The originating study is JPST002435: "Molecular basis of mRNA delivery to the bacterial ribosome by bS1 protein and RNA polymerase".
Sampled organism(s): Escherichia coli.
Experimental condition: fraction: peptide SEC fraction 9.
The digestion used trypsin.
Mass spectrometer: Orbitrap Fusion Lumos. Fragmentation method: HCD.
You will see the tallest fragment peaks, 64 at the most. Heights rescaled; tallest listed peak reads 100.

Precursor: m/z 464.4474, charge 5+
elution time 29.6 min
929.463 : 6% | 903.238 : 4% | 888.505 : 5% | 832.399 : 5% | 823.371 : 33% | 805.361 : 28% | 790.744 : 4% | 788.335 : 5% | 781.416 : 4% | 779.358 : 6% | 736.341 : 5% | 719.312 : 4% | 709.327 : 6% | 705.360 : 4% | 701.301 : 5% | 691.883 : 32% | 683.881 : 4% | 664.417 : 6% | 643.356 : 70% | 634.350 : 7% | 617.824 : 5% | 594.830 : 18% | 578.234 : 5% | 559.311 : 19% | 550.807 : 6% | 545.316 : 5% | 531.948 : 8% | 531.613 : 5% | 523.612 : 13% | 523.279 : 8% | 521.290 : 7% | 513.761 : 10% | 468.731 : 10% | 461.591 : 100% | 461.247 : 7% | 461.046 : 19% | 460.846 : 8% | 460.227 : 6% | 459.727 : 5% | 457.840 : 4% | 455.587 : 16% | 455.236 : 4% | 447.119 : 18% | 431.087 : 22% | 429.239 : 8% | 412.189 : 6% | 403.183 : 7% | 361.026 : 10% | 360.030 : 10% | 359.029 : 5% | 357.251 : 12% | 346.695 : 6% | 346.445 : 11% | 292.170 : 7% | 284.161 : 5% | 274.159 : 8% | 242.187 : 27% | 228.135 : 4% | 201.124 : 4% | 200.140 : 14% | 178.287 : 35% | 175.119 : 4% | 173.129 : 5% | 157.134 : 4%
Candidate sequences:
1. NLQHGDASIPPATQSHGHLPIK: 0.90
Mods: none
Precursor mass error: +3.4 ppm
Bond coverage: 10 of 21
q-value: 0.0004
Protein: Guanosine-3',5'-bis(diphosphate) 3'-pyrophosphohydrolase (spoT, P0AG25)
Residues: 540-561
Measured neutral mass: 2317.201 Da
Residues whose order the peaks leave open: N1-L2, Q3-A7, T13-Q14, S15-H16, G17-L19, P20-K22
Fragment ions:
int(SI-CO) 173.129
a2 200.140
int(SI) 201.124
b2 228.135
y2-H2O 242.187
y3 357.251
b8-H2O^2 403.183
b8^2 412.189
y12^3 429.239
b9-H2O^2 459.727
b9-H2O^2 13C 460.227
precursor-H2O^5 460.846
precursor-NH3^5 461.046
precursor-NH3^5 13C 461.247
y13^3 461.591
b9^2 468.731
y10^2 559.311
y11^2 594.830
y12-H2O^2 634.350
y12^2 643.356
y6 664.417
y13^2 691.883
b7-NH3 719.312
b7 736.341
b8-H2O 805.361
b8 823.371
y8 888.505